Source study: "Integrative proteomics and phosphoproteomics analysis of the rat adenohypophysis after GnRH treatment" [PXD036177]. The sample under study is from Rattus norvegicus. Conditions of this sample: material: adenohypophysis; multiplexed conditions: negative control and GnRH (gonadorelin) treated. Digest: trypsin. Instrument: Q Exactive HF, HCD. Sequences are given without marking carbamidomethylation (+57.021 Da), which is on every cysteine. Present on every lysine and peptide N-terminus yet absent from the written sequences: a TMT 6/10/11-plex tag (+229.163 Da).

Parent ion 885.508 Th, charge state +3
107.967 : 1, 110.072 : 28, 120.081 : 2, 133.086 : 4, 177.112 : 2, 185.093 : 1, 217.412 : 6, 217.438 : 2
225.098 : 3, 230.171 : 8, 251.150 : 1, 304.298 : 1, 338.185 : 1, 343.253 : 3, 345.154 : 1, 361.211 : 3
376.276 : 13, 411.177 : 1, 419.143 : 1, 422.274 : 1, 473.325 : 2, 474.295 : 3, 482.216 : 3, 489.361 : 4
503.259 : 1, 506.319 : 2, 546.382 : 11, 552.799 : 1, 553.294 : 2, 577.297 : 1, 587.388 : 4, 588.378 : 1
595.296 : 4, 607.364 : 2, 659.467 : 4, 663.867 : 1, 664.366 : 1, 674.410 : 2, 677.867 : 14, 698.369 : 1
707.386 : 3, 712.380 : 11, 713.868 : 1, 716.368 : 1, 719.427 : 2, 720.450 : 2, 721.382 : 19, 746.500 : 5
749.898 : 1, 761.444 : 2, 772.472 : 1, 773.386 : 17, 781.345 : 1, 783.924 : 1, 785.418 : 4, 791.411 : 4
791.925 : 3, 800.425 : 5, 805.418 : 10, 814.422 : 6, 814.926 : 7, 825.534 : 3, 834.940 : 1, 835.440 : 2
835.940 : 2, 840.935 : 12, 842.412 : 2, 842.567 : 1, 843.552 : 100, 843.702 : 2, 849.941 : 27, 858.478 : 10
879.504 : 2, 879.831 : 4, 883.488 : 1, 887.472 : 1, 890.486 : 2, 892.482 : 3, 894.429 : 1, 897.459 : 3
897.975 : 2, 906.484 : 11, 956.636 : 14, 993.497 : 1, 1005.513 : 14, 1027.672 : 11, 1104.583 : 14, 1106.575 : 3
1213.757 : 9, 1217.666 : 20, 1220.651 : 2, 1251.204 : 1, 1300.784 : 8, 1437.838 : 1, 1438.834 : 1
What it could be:
1. MLISSEDVLHSWAIPSLGLK [99%]
Mods: only the fixed ones | Monoisotopic mass: 2653.4919 Da | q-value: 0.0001 | Protein: Cytochrome c oxidase subunit 2 (Mt-co2, Q5UAJ6) | Location: 152-171 | Neutral mass: 2653.502 Da | Stretches of unproven order: I3-S4
What each peak is:
m/z 843.552: y(6)+
m/z 110.072: H immonium
m/z 849.941: b(13)++
m/z 1217.666: b(9)+
m/z 721.382: b(11)++
m/z 956.636: y(7)+
m/z 677.867: b(10)++
m/z 1104.583: b(8)+
m/z 1005.513: b(7)+
m/z 376.276: y(1)+
m/z 840.935: b(13)-H2O++
m/z 1027.672: y(8)+
m/z 546.382: y(3)+
m/z 712.380: b(11)-H2O++
m/z 906.484: b(14)++
m/z 805.418: b(12)-H2O++
m/z 1213.757: y(9)+
m/z 1300.784: y(10)+
m/z 230.171: intact tag
m/z 814.926: b(12)++ isotope
m/z 814.422: b(12)++
m/z 746.500: y(5)+
m/z 659.467: y(4)+
m/z 879.831: precursor-NH3+++
m/z 489.361: y(2)+
m/z 225.098: int(HS)
m/z 482.216: int(HSWA)
m/z 361.211: b(1)+
m/z 825.534: y(6)-H2O+
m/z 474.295: b(2)+
m/z 674.410: b(4)+
m/z 879.504: precursor-H2O+++
m/z 890.486: b(6)+
m/z 719.427: y(11)++
m/z 761.444: b(5)+
m/z 345.154: int(SWA)
m/z 1438.834: y(11)+ isotope
m/z 185.093: int(PS)
m/z 338.185: int(LHS)
m/z 1437.838: y(11)+
m/z 251.150: int(LH)
m/z 411.177: int(HSW)
m/z 419.143: int(SSED)